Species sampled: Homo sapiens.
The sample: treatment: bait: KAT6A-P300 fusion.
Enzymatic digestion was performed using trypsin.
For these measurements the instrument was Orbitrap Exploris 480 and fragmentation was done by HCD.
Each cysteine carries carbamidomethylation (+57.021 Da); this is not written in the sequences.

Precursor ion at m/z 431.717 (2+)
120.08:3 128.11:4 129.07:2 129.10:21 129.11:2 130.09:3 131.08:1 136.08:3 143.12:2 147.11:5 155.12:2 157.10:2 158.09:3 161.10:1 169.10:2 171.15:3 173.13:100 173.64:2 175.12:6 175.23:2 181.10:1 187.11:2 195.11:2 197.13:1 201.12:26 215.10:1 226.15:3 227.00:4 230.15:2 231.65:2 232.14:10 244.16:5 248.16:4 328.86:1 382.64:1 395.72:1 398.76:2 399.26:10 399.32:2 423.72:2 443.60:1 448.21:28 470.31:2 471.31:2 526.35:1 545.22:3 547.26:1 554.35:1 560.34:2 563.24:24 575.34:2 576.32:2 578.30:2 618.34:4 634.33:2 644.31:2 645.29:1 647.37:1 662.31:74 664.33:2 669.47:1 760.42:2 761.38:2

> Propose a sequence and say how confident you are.
TVVDSEGR [almost certain]

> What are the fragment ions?
imm R = 129.11 | y1-NH3 = 158.09 | a2 = 173.13 | y1 = 175.12 | int VD-CO = 187.11 | b2 = 201.12 | int VD = 215.10 | y2 = 232.14 | y4 = 448.21 | y5-H2O = 545.22 | y5 = 563.24 | y6-H2O = 644.31 | y6-NH3 = 645.29 | y6 = 662.31 | y7 = 761.38

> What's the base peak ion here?
The ion observed at m/z 173.13 is a2. It represents the first 2 residues (TV), charge 1+, minus CO.

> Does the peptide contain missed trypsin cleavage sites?
None were missed.

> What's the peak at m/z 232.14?
The peak at m/z 232.14 is assigned to y2, which represents the last 2 residues (GR), charge 1+.

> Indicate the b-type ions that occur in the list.
b2.